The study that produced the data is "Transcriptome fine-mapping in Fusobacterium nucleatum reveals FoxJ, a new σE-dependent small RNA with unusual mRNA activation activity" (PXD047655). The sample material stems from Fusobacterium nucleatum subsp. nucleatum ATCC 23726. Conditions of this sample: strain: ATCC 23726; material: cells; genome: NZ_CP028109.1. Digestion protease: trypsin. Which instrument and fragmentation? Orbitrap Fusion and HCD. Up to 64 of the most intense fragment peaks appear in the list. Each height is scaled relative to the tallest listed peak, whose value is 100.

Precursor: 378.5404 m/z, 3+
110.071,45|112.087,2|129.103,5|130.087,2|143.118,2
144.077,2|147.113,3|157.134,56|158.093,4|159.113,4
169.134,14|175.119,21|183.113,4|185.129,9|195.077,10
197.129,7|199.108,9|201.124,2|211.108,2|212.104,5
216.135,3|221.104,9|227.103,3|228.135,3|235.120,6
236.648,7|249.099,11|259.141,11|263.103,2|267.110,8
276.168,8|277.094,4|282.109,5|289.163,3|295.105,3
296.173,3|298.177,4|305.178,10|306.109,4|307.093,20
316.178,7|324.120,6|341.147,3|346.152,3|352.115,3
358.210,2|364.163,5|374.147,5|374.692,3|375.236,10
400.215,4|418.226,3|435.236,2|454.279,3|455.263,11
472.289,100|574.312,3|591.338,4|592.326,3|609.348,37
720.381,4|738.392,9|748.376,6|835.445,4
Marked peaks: 175.119: y1 +R; 276.168: y2 +T; 375.236: y3 +V; 472.289: y4 +P; 236.648: y4++; 609.348: y5 +H; 305.178: y5++; 738.392: y6 +E; 835.445: y7 +P; 418.226: y7++; 185.129: b2 +AL; 158.093: y1-NH3; 259.141: y2-NH3; 358.210: y3-NH3; 454.279: y4-H2O; 455.263: y4-NH3; 228.135: y4-NH3++; 591.338: y5-H2O; 592.326: y5-NH3; 296.173: y5-H2O++; 720.381: y6-H2O; 157.134: a2; 169.134: int(PV-CO); 183.113: int(VT-H2O); 197.129: int(PV); 199.108: int(PE-CO); 201.124: int(VT); 212.104: int(NP); 227.103: int(PE); 235.120: int(HP); 249.099: int(EH-H2O); 267.110: int(EH); 298.177: int(PVT); 341.147: int(NPE); 346.152: int(PEH-H2O); 364.163: int(PEH); 435.236: int(HPVT); 110.071: imm(H); 112.087: imm(R-NH3)
Candidate peptides:
* ALNPEHPVTR | confident, 99%
Explained intensity: 79%
Bond coverage: 8 of 9
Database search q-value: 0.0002
Protein match: Pyruvate synthase (nifJ, D5RDA3)
Observed mass: 1132.599 Da